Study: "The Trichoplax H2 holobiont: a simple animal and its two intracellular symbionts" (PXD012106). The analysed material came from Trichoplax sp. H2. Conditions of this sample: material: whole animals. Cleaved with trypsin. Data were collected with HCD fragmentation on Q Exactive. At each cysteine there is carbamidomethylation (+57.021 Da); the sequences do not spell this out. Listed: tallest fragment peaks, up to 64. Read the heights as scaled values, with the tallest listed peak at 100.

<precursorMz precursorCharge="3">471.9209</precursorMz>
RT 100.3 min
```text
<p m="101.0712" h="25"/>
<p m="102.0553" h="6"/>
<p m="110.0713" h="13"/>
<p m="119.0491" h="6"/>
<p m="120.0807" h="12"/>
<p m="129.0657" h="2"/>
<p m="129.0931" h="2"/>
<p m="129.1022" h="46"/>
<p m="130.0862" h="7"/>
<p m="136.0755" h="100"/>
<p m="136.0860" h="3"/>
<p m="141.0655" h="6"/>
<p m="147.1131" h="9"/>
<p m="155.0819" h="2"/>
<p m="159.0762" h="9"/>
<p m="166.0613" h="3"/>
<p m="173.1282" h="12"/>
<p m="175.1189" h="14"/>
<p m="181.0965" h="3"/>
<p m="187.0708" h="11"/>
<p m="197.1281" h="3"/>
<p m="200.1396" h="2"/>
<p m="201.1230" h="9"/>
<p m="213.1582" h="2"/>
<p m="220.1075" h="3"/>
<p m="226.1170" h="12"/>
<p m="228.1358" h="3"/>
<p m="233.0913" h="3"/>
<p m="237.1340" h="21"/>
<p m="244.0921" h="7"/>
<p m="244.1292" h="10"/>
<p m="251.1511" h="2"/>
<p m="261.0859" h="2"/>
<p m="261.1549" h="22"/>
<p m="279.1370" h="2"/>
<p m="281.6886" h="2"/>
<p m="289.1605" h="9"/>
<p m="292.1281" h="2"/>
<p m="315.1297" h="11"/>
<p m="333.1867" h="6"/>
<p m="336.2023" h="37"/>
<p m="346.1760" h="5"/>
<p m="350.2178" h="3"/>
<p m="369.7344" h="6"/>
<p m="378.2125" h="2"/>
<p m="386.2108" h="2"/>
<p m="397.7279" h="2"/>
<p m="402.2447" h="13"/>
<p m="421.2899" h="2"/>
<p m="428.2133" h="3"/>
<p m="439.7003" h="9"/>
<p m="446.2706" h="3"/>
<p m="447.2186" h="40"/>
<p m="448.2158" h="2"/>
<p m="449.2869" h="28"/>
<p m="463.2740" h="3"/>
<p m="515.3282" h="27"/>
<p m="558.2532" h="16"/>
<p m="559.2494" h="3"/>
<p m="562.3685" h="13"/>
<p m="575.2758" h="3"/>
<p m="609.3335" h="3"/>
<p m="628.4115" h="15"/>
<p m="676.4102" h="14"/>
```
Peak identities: 147.1131 y1+ +K, 261.1549 y2+ +N, 447.2186 y4+ +GE, 575.2758 y5+ +Q, 237.1340 b2+ +VH, 336.2023 b3+ +V, 449.2869 b4+ +I, 562.3685 b5+ +L, 281.6886 b5++, 676.4102 b6+ +N, 129.1022 y1-H2O+, 130.0862 y1-NH3+, 244.1292 y2-NH3+, 558.2532 y5-NH3+, 279.1370 y5-H2O++, 421.2899 a4+, 200.1396 int. LN-CO, 213.1582 int. VI, 228.1358 int. LN, 244.0921 int. EN, 292.1281 int. YQ, 350.2178 int. HVI, 101.0712 imm(Q), 102.0553 imm(E), 110.0713 imm(H), 136.0755 imm(Y)
Match: VHVILNYQGENK [firm, 99%]
Theoretical neutral mass: 1412.7412 Da | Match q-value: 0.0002 | Protein match: Calreticulin (TRIADDRAFT_63359, B3S3X6) | Location: 144-155 | Measured neutral mass: 1412.741 Da
Probable second peptide in the scan: ADQILINR (2+, m/z 471.77): 175.1189 y1+, 187.0708 b2+, 289.1605 y2+, 315.1297 b3+, 402.2447 y3+, 428.2133 b4+, 515.3282 y4+, 628.4115 y5+